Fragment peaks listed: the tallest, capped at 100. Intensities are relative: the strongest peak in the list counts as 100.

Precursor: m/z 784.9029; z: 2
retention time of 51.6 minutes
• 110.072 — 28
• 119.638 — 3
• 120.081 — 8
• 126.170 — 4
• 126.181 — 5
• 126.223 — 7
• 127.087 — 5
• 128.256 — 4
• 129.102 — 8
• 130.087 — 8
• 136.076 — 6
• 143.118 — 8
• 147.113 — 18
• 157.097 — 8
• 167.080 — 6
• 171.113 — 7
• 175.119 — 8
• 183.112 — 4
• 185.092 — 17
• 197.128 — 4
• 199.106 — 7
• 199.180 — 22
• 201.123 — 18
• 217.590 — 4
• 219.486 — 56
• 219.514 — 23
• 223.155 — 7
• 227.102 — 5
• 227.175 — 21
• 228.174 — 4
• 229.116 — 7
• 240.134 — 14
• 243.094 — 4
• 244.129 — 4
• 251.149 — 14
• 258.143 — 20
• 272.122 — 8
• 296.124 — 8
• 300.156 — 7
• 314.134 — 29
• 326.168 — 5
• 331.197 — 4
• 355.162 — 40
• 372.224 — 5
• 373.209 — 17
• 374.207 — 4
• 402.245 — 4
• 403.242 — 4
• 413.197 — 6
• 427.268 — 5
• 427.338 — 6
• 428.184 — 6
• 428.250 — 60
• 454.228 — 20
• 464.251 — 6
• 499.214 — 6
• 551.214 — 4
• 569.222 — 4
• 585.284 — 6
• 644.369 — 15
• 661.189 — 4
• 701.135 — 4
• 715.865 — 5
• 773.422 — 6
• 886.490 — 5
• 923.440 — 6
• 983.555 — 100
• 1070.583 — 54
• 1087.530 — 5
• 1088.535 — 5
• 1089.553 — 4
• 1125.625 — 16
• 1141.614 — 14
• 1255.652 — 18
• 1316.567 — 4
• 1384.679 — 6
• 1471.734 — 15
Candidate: PSENASPLELEVQR [0.99]
Modifications: none | Elemental formula: C66H109N19O25 | Monoisotopic mass: 1567.7842 Da | Intensity explained: 35% | Backbone bonds with an ion: 11 of 13 | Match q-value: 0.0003 | Source protein: GH25853p (Dmel\CG10132, Q9VIU8) | Residues: 361-374 | Species: Drosophila melanogaster | Measured neutral mass: 1567.791 Da | Residues whose order the peaks leave open: L10-E11, V12-Q13
Annotated peaks: 157.097 = a2, 167.080 = b2-H2O, 175.119 = y1, 185.092 = b2, 296.124 = b3-H2O, 314.134 = b3, 402.245 = y3, 428.184 = b4, 499.214 = b5, 569.222 = b6-NH3, 644.369 = y5, 773.422 = y6, 886.490 = y7, 983.555 = y8, 1070.583 = y9, 1141.614 = y10, 1255.652 = y11, 1384.679 = y12, 1471.734 = y13

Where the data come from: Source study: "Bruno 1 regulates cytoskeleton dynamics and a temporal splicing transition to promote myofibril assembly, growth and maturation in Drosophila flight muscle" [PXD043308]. Biological source: Drosophila melanogaster. Recorded for this sample: material: flight muscle. Digestion of the proteins employed trypsin. Spectra were acquired by HCD fragmentation; the instrument was Q Exactive HF.